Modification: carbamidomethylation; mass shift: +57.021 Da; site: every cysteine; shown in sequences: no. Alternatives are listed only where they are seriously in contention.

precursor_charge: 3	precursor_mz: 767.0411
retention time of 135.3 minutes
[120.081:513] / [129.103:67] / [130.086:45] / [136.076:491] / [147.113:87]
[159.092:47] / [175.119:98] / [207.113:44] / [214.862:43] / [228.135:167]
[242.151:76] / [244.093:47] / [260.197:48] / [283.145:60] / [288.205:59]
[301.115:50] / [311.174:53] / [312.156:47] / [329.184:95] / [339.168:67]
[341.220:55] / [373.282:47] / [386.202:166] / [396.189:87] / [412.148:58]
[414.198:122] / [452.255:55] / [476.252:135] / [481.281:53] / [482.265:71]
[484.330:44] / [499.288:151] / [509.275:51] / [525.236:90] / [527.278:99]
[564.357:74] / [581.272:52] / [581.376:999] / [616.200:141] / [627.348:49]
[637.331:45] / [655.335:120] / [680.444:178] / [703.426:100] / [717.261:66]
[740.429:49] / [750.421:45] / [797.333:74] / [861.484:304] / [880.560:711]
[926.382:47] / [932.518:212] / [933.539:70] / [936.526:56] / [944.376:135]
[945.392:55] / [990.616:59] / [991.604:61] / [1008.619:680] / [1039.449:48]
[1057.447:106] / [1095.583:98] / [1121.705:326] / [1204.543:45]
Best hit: VQTPNCEDIFYAGTGCLLLK (confidence 99%)
Modifications: only the fixed ones | Formula: C101H159N25O32S2 | Calculated monoisotopic mass: 2298.1024 Da | Mass error: -0.4 ppm | Intensity explained: 34% | Stretches of unproven order: V1-Q2, P4-D8, G13-T14, G15-L17
Peak labels: 120.081 -> imm(F), 129.103 -> y1-H2O, 130.086 -> y1-NH3, 136.076 -> imm(Y), 147.113 -> y1, 228.135 -> b2, 260.197 -> y2, 311.174 -> b3-H2O, 312.156 -> b3-NH3, 329.184 -> b3, 373.282 -> y3, 616.200 -> internal PNCED, 703.426 -> y6, 861.484 -> y8, 926.382 -> b8-H2O, 932.518 -> y9, 944.376 -> b8, 1039.449 -> b9-H2O, 1057.447 -> b9, 1095.583 -> y10, 1204.543 -> b10

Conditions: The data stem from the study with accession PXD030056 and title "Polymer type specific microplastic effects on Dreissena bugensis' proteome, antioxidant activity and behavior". The sample is from Dreissena rostriformis bugensis. Sample details: material: digestive gland. The peptides result from digestion with trypsin. Which instrument? Q Exactive HF-X.